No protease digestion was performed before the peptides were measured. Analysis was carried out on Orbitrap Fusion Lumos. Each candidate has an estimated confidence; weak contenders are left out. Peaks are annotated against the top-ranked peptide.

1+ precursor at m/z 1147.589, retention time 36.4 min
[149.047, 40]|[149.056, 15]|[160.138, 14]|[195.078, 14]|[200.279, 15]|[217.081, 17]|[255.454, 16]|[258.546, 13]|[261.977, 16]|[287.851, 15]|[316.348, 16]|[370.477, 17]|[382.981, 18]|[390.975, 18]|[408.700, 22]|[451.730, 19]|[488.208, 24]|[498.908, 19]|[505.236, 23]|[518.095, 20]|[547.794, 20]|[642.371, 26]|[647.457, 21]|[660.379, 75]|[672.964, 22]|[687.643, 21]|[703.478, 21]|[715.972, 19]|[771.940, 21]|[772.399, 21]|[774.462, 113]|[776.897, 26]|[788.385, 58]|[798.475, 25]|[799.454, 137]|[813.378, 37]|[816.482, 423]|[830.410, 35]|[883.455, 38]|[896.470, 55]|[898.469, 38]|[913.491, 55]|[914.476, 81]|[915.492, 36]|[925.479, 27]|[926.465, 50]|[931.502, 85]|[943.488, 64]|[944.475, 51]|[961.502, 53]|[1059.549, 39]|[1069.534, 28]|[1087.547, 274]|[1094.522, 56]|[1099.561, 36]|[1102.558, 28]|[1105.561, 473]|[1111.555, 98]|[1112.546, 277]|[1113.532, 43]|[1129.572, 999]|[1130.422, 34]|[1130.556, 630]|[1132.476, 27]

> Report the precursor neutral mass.
Neutral mass: 1146.582 Da; formula: (m/z − 1.00728) × 1.

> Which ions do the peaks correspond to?
b2 = 217.08 | b4 = 488.21 | y5-H2O = 642.37 | y5 = 660.38 | y6-H2O = 798.48 | y6-NH3 = 799.45 | b7-NH3 = 813.38 | y6 = 816.48 | b7 = 830.41 | y7-H2O = 913.49 | y7-NH3 = 914.48 | a8 = 915.49 | b8-H2O = 925.48 | b8-NH3 = 926.47 | y7 = 931.50 | b8 = 943.49 | parent-H2O = 1129.57 | parent-NH3 = 1130.56

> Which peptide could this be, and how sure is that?
#1 SEDRSVRIW | 99%

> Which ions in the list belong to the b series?
b2, b4, b7 and b8.

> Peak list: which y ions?
y5, y6 and y7.

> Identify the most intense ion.
The ion parent-H2O gives the peak at m/z 1129.572; it corresponds to the whole peptide after loss of water.